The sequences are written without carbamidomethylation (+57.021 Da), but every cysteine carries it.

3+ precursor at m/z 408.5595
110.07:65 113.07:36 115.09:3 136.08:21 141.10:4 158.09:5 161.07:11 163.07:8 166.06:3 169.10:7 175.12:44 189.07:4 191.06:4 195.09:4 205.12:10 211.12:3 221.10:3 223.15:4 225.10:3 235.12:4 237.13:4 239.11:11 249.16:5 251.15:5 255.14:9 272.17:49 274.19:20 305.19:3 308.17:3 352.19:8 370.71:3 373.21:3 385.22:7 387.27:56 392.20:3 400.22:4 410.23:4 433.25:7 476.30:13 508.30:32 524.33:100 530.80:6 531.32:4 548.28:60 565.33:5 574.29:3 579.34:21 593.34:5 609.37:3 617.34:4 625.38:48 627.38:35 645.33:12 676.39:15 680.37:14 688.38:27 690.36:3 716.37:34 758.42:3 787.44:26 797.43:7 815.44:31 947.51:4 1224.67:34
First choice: YLRDPAVHPR (99%)
Mods: none
Intensity explained: 53%
Bonds covered: 9 of 9
What each peak is: imm. H = 110.07; imm. Y = 136.08; internal-PA-CO = 141.10; y1-NH3 = 158.09; internal-PA = 169.10; y1 = 175.12; y3++ = 205.12; internal-HP = 235.12; internal-VH = 237.13; a2 = 249.16; y2-NH3 = 255.14; y2 = 272.17; internal-AVH = 308.17; internal-LRD = 385.22; y3-NH3 = 392.20; b3 = 433.25; y4 = 508.30; y9++ = 530.80; b4 = 548.28; y5 = 579.34; a5 = 617.34; b5 = 645.33; y6 = 676.39; a6 = 688.38; b6 = 716.37; a7 = 787.44; b7-H2O = 797.43; b7 = 815.44; y8 = 947.51

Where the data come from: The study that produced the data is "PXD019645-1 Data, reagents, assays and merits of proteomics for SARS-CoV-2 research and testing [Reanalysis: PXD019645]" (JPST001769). Protease: trypsin. Acquisition was done on Orbitrap Fusion Lumos.